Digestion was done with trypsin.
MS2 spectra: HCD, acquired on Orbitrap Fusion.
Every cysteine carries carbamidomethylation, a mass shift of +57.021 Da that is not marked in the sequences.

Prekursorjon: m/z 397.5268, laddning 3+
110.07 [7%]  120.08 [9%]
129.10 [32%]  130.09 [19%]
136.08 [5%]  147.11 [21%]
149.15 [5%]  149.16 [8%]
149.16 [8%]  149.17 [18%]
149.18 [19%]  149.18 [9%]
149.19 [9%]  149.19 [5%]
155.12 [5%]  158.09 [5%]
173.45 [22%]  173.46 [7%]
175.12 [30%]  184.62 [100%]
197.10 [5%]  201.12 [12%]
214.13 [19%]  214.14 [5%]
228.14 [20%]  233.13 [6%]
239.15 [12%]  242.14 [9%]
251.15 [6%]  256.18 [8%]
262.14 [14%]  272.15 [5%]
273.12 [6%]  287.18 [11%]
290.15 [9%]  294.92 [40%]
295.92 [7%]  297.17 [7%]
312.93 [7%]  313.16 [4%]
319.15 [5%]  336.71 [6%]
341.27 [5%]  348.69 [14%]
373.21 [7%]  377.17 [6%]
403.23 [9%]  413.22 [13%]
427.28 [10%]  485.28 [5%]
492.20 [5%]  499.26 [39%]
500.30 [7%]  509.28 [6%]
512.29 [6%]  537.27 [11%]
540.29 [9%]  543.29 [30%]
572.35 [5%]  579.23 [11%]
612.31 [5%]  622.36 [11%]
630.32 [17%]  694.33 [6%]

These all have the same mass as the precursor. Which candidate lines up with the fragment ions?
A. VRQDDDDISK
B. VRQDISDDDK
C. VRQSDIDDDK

VRQDISDDDK, option B. Matching b and y ions: 3 for A, 7 for B and 5 for C.

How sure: 99%
Marked peaks: b2-NH3++ at 120.08 | y1-H2O at 129.10 | y1-NH3 at 130.09 | y1 at 147.11 | b2-NH3 at 239.15 | b2 at 256.18 | y2 at 262.14 | y3 at 377.17 | y4 at 492.20 | b4 at 499.26 | y5 at 579.23